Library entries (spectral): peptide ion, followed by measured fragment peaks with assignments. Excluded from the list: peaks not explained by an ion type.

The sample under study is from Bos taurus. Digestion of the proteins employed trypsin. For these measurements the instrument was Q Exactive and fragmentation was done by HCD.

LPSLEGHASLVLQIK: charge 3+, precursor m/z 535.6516
147.11 337 y1
157.10 102 PS-CO internal
173.13 146 SL-CO internal
183.15 223 a2
185.09 110 PS internal
201.12 161 SL internal
211.14 192 b2
242.15 142 LQ internal
260.20 254 y2
341.22 93 VLQ internal
371.23 89 y3-NH3
388.25 67 y3
446.73 134 b9²⁺
497.96 999 y14³⁺
501.34 188 y4
503.27 64 b10²⁺
533.32 162 y10²⁺
589.33 84 y11-NH3²⁺
597.84 186 y11²⁺
600.41 179 y5
621.30 87 PSLEGH internal
654.38 278 y12²⁺
697.90 844 y13²⁺
713.50 112 y6
737.42 98 y14-H2O²⁺
746.43 513 y14²⁺
800.52 344 y7
871.56 345 y8
1065.64 105 y10
1104.60 85 b11
Estimated confidence: high

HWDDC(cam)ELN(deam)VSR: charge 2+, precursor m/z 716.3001
159.09 108 imm(W)
175.12 159 y1
296.15 538 a2
324.14 649 b2
361.22 331 y3
421.16 65 b3-H2O
439.17 65 b3
476.24 71 y4
554.20 126 b4
589.33 105 y5
639.25 68 y10-NH3²⁺
707.29 190 parent-H2O²⁺
718.37 59 y6
878.40 278 y7
993.43 235 y8
1071.38 140 b8
1108.45 999 y9
1294.54 620 y10
Estimated confidence: high